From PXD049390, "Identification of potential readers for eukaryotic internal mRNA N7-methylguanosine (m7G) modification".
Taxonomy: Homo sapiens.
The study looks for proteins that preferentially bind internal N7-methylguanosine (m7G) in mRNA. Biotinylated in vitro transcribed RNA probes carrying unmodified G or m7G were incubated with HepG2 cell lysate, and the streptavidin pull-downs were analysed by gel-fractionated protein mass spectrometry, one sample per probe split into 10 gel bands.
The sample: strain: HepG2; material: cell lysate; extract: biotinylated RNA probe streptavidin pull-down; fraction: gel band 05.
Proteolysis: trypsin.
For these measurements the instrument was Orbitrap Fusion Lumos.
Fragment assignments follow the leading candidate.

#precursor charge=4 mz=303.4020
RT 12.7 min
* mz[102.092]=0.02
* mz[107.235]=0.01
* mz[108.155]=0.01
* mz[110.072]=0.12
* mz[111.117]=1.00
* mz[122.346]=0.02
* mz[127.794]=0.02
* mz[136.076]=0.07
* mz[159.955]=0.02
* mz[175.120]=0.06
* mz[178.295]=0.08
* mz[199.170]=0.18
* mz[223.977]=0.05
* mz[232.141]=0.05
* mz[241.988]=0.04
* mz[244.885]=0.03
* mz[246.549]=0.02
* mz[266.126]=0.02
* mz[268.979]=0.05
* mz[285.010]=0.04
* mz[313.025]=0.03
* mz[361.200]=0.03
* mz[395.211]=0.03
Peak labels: 175.12 y1, 232.14 y2, 395.21 y3, 266.13 b2, 361.20 b3-H2O, 110.07 immonium H, 136.08 immonium Y
Suggested sequence: HQIHYHYGR
Reliability: confident, 98%
Modified residues: none | Monoisotopic mass: 1209.5792 Da | Precursor mass error: -0.2 ppm | Backbone bonds with an ion: 4 of 8 | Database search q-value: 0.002 | Protein match: Interferon-induced protein with tetratricopeptide repeats 5 (IFIT5, Q13325) | Position in protein: 376-384 | Organism: Homo sapiens | Neutral mass: 1209.579 Da